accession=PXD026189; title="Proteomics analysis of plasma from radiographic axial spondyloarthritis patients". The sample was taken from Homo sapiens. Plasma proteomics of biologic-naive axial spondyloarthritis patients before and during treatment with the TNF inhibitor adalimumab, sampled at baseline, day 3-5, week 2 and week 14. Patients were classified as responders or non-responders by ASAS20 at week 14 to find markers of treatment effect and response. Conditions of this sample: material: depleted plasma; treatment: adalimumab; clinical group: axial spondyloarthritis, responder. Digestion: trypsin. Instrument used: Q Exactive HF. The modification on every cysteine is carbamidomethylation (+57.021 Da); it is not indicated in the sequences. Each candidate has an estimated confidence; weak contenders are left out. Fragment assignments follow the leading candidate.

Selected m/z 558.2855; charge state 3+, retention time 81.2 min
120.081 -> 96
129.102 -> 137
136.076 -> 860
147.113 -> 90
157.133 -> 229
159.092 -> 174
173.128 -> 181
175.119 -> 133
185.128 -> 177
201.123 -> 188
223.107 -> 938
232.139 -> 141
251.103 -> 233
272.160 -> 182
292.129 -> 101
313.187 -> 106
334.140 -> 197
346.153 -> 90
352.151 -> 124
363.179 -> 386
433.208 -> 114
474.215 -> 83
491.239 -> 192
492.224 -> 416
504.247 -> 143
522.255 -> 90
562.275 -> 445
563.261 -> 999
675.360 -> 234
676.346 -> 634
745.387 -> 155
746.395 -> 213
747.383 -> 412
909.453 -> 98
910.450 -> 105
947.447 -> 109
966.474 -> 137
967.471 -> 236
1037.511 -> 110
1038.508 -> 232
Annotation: 175.119 is y1; 232.139 is y2; 363.179 is y3; 492.224 is y4; 563.261 is y5; 676.346 is y6; 747.383 is y7; 910.450 is y8; 967.471 is y9; 1038.508 is y10; 251.103 is b2; 352.151 is b3; 522.255 is b5; 346.153 is y3-NH3; 474.215 is y4-H2O; 334.140 is b3-H2O; 433.208 is b4-H2O; 504.247 is b5-H2O; 745.387 is b8-H2O; 223.107 is a2; 157.133 is internal AI-CO; 173.128 is internal TV-CO; 185.128 is internal AI; 201.123 is internal TV; 272.160 is internal TVA; 292.129 is internal AGY; 313.187 is internal AIAG; 136.076 is Y immonium
Best match: SYTVAIAGYALAQ[+0.9840]MGR
Match probability: 95%
Modified residues: deamidation on Q13 | Mass error: +3.4 ppm | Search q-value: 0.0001 | Protein match: Complement C3 (C3, P01024) | Location: 1186-1201 | Taxon: Homo sapiens | Residues whose order the peaks leave open: S1-Y2, V4-A5